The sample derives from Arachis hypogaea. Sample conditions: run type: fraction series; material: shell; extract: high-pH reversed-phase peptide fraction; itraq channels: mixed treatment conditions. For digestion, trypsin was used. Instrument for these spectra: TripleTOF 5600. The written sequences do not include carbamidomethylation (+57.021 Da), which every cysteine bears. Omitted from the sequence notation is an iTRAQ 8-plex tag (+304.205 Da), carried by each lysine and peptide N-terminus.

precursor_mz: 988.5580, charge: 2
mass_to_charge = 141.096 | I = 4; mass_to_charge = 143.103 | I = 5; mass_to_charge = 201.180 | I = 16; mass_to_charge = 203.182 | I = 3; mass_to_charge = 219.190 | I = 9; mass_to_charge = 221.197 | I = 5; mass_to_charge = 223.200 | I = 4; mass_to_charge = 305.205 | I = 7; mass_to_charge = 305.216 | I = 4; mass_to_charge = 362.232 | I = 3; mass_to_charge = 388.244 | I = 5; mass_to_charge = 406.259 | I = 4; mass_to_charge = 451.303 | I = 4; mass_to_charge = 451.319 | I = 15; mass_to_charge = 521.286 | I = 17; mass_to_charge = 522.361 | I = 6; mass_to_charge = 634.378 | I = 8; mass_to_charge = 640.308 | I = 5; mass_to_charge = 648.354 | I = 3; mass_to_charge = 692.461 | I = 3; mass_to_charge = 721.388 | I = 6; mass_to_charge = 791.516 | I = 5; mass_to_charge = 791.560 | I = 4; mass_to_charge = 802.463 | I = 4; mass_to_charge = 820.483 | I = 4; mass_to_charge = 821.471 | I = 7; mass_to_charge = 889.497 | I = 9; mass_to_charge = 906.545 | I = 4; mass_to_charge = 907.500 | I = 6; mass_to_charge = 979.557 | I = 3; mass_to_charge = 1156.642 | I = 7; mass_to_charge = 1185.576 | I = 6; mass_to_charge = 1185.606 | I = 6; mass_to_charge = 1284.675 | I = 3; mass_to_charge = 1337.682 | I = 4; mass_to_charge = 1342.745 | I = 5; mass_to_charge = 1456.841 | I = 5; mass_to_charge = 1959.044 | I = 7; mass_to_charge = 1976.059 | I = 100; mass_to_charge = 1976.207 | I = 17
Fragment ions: b1 406.259; y1 451.319; b2 521.286; y2 522.361; b3 634.378; y4 692.461; y5 791.516; b5-18 802.463; b5 820.483; b6-18 889.497; y6 906.545; b6 907.500; prec-18^2+ 979.557; y8 1156.642; b8 1185.606; b9 1284.675; y10 1342.745
Candidate sequences: {"TDLSVSYDVGLAK": 0.99}
PTMs: only the fixed ones; Precursor error: -3.7 ppm; Intensity explained: 32%